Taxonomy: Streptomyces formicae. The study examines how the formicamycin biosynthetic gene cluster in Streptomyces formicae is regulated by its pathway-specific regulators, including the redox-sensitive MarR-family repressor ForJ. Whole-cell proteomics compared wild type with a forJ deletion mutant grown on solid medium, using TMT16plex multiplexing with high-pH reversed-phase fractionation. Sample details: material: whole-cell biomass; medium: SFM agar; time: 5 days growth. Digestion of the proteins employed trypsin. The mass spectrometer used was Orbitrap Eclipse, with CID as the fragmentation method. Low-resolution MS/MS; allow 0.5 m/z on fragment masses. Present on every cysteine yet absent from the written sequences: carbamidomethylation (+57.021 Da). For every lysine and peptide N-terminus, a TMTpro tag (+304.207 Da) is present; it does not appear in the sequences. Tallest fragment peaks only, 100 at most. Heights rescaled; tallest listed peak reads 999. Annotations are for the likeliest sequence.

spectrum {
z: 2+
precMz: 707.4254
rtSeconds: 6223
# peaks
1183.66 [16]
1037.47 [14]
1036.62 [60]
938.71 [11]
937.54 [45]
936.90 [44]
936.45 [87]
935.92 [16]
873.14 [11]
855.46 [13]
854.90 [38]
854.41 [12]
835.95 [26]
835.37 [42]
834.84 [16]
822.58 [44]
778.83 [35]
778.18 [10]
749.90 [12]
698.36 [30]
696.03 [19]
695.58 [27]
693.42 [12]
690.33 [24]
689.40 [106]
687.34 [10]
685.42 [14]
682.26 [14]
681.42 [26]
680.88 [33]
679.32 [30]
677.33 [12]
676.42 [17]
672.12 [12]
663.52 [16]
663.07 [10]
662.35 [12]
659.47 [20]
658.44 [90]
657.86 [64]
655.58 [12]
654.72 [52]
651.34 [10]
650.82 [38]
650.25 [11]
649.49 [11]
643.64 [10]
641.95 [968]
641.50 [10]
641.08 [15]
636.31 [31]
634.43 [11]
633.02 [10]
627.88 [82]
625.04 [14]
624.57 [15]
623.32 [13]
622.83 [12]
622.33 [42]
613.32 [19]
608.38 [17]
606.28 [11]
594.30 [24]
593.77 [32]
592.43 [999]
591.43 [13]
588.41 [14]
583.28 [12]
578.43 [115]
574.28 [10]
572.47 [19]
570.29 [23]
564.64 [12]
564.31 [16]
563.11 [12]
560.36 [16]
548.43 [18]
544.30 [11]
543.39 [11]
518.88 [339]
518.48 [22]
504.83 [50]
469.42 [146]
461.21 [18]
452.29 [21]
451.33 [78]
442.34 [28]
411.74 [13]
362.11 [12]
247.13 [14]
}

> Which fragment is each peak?
- 592.43: y5
- 442.34: b1 +H
- 822.58: b5
- 469.42: b6^2+ +D
- 1036.62: b7 +V
- 518.88: b7^2+
- 641.95: b9^2+ +FV
- 578.43: b3-H2O
- 681.42: a4
- 698.36: parent-H2O^2+
- 1037.47: b7 iso1

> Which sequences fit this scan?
{"HGPLLDVFVL": "high"}